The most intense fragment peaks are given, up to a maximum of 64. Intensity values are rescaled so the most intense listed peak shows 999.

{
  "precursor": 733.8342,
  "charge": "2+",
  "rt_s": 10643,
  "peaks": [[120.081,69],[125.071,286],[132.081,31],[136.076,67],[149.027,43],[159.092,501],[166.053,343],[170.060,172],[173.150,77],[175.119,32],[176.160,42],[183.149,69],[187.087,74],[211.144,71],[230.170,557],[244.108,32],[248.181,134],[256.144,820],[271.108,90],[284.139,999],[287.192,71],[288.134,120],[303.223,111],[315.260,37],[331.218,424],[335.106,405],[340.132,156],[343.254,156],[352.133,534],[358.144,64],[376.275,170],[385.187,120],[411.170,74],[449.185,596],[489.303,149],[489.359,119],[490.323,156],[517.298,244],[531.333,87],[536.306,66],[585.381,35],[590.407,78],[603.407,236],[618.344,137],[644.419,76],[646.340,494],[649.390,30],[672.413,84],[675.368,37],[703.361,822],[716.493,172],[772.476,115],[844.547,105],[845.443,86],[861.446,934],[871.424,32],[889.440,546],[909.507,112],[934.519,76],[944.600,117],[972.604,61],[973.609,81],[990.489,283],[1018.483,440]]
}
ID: (+229.16)-TWEGWEPWM(+15.99), high, 99%
Modifications: a TMT 6/10/11-plex tag on the N-terminus and oxidation on M9; Elemental formula: C67[13C]4H92N13[15N]O18S; Mass error: -0.1 ppm; Explained intensity: 55%; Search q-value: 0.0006; From protein: DNA-dependent protein kinase catalytic subunit (PRKDC, P78527); Protein positions: 4120-4128
Matched peaks:
159.092,imm(W)
166.053,y1
230.170,whole tag
288.134,y2-CH4SO
303.223,a1
331.218,b1
352.133,y2
385.187,y3-CH4SO
449.185,y3
489.303,a2
517.298,b2
618.344,a3
646.340,b3
675.368,a4
703.361,b4
861.446,a5
871.424,b5-H2O
889.440,b5
990.489,a6
1018.483,b6

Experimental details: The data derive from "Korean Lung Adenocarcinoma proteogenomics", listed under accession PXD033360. The sample under study is from Homo sapiens. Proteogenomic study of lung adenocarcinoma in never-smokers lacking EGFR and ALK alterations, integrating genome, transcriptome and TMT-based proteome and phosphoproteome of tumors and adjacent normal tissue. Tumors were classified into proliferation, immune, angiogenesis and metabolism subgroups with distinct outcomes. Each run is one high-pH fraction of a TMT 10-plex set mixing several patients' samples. Conditions of this sample: material: lung tissue; clinical group: never-smoker lung adenocarcinoma without EGFR or ALK alteration; extract: tryptic peptides, high-pH reversed-phase fraction, global proteome; fraction: 15. Proteins were cut into peptides with trypsin. Mass spectrometer: Q Exactive. Fragmentation method: HCD.